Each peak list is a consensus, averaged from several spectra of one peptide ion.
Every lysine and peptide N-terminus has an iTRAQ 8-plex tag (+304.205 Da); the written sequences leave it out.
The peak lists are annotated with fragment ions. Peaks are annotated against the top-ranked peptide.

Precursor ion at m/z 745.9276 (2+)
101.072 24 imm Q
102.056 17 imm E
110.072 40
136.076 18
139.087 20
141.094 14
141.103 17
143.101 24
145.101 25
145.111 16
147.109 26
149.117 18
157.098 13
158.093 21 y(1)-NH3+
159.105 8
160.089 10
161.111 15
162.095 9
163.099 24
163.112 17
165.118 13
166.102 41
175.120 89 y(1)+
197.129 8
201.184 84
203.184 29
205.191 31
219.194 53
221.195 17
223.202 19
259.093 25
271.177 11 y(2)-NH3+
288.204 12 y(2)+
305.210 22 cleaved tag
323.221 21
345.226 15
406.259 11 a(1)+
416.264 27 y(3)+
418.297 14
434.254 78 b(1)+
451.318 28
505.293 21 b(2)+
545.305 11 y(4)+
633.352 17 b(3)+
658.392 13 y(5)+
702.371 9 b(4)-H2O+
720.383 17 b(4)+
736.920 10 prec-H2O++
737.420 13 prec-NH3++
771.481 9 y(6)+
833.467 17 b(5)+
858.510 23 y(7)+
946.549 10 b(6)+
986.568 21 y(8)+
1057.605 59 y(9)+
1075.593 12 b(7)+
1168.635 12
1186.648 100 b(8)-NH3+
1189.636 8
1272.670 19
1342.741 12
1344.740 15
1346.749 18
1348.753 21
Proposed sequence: EAQSLLEQIR
Probability: 99%
Modified residues: only the fixed ones | Share of listed intensity explained: 45% | Cleavages seen: 9 of 9 | Taxon: Escherichia coli | Residues the ladder does not order: none

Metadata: Sample origin: Escherichia coli. Fragmentation by HCD.